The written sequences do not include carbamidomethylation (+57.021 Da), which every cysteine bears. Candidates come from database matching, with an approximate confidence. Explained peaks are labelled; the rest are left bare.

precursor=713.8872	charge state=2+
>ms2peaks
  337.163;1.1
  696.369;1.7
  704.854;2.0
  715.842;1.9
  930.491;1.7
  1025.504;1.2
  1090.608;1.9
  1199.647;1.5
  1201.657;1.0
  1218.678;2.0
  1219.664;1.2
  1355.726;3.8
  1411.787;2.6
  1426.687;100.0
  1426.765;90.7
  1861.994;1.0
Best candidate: no reliable match

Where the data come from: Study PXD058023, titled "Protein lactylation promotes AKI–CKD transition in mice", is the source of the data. The sample is from Mus musculus. Sample conditions: material: kidney. Protease: trypsin. The peptides were measured on timsTOF Pro. Fragment peaks have been charge-reduced to 1+ wherever their charge could be determined.